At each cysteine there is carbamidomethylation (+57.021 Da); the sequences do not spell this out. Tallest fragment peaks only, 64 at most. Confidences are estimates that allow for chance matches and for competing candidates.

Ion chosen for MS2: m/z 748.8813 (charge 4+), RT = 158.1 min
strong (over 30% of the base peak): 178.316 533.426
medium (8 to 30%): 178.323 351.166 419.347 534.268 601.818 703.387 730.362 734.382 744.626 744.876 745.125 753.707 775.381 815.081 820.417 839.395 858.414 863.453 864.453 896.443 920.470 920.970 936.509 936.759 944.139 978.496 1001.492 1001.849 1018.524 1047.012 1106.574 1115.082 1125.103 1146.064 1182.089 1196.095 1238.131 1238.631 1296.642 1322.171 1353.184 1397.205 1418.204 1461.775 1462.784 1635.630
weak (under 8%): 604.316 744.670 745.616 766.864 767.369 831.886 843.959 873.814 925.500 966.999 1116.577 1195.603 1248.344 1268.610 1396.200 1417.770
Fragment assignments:
534.268  y4
734.382  y6
839.395  y14^2+
1268.610  z11
766.864  z13^2+
1001.492  z17^2+
1146.064  z20^2+
1195.603  z21^2+
1322.171  z23^2+
601.818  b11^2+
753.707  b20^3+
820.417  b22^3+
896.443  b24^3+
351.166  c3
604.316  c5
703.387  c6
1106.574  c10
1461.775  c13
863.453  c15^2+
920.470  c16^2+
1182.089  c21^2+
1238.631  c22^2+
1418.204  c25^2+
1018.524  z9+1
744.626  precursor-17^4+
744.876  precursor-17^4+ iso1
745.125  precursor-17^4+ iso2
767.369  z13^2+ iso1
920.970  c16^2+ iso1
1196.095  z21^2+ iso1
1462.784  c13 iso1
Potential peptides:
#1 FEGRPVAFANLLETYNHDLASLDLMR: 99%
Molecular formula: C134H206N36O40S
Theoretical neutral mass: 2991.4913 Da
Precursor error: +1.6 ppm
Matched intensity: 46%
Backbone bonds with an ion: 15 of 25
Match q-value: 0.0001
Precursor neutral mass: 2991.496 Da
Residues the ladder does not order: F1-G3, R4-P5, A7-A9, T14-Y15, H17-A20, D23-L24

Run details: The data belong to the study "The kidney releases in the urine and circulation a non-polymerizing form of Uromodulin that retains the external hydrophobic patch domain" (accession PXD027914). Experimental condition: organism: Homo sapiens; method: Orbitrap Fusion Lumos, trypsin digest, EThcD. For digestion, trypsin was used. Precursor fragmentation: EThcD.